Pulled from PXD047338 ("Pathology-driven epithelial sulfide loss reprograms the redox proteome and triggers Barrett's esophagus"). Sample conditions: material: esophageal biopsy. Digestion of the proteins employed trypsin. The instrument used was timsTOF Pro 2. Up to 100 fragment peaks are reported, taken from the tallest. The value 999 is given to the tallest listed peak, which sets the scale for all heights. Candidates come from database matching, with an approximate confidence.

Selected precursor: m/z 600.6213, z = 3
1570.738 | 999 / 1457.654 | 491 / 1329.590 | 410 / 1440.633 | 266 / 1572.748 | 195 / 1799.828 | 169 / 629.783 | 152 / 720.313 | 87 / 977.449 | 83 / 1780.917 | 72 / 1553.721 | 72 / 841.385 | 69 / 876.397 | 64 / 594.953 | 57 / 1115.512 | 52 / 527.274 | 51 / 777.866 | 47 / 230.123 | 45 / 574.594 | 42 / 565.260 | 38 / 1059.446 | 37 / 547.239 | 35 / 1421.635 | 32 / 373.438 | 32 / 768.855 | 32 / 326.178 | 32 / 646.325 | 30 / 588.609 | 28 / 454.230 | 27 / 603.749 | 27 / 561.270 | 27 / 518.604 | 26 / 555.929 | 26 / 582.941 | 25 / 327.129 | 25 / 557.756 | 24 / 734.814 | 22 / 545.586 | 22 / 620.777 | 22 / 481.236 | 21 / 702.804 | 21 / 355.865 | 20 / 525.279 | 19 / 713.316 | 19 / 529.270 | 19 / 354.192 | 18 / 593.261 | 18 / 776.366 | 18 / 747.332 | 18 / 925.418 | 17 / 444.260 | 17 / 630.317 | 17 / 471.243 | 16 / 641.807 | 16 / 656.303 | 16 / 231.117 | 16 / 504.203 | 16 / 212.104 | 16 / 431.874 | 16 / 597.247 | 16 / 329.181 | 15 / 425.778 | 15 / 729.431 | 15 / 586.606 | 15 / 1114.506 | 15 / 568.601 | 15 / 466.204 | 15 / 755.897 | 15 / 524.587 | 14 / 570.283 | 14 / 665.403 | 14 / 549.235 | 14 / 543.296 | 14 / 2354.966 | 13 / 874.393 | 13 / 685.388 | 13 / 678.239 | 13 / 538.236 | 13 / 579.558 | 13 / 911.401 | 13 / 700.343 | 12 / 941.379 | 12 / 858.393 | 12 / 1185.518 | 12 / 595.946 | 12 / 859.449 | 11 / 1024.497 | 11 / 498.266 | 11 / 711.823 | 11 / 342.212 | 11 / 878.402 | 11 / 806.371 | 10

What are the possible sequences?
TQIQAGSHTETVEQDR (prob. 99%)

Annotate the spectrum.
212.10,b2-H2O+
454.23,b4-NH3+
547.24,y4+
557.76,y9++
620.78,y11-H2O++
629.78,y11++
806.37,b8-NH3+
841.39,y15-NH3++
858.39,y7-H2O+
876.40,y7+
977.45,y8+
1114.51,y9+
1329.59,y12+
1440.63,y13-NH3+
1457.65,y13+
1553.72,y14-NH3+
1570.74,y14+

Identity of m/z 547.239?
At m/z 547.239: y4+, corresponding to the last 4 residues (EQDR), charge 1+.

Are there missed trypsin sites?
There are none.

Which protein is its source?
Cornulin (CRNN, Q9UBG3), residues 347 to 362.

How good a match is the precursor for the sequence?
theoretical_mz=600.6221; error=-1.4 ppm.